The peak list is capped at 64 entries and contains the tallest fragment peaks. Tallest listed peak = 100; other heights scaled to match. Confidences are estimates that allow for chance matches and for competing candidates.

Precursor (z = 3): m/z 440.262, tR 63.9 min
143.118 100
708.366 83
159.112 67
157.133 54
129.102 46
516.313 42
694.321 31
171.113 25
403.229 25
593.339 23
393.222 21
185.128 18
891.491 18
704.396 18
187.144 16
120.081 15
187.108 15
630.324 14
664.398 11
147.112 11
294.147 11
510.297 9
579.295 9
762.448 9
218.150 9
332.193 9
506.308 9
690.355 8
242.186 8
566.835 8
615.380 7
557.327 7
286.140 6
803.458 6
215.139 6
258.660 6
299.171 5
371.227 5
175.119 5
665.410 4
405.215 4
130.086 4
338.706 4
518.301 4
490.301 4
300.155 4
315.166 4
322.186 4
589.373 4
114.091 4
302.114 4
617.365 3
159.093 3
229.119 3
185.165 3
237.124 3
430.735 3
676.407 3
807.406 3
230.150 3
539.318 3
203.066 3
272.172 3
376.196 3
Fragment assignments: 147.112 y1 +K, 218.150 y2 +A, 332.193 y3 +N, 403.229 y4 +A, 516.313 y5 +L, 258.660 y5 2+, 615.380 y6 +V, 762.448 y7 +F, 891.491 y8 +E, 510.297 y9 2+ +K, 566.835 y10 2+ +L, 187.108 b2 +SV, 557.327 b5 +LKE, 704.396 b6 +F, 803.458 b7 +V, 129.102 y1-H2O, 130.086 y1-NH3, 315.166 y3-NH3, 539.318 b5-H2O, 159.112 a2, 299.171 LAN internal, 371.227 LKE internal, 405.215 KEF internal, 120.081 imm. F
Match: SVLKEFVLANAK
Assignment confidence: 0.99
Formula: C61H103N15O17
Monoisotopic mass: 1317.7656 Da
Cleavages seen: 10 of 11
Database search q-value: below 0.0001
Measured neutral mass: 1317.764 Da
Order taken from the database: S1-V2
Probable second peptide in the scan: GIDSLAFR, 2+, precursor 439.74. Ions: 171.113 b2, 175.119 y1, 286.140 b3, 322.186 y2, 393.222 y3, 506.308 y4, 593.339 y5, 708.366 y6

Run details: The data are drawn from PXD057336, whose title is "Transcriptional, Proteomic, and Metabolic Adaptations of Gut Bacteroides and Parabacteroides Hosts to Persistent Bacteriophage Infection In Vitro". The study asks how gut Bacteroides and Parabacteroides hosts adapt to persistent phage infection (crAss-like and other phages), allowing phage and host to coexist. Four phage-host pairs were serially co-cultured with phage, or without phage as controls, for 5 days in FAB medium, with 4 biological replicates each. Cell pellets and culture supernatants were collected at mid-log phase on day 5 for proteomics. Proteolysis was carried out with trypsin. Peptides were fragmented with HCD and the spectra were recorded on Orbitrap Exploris 480.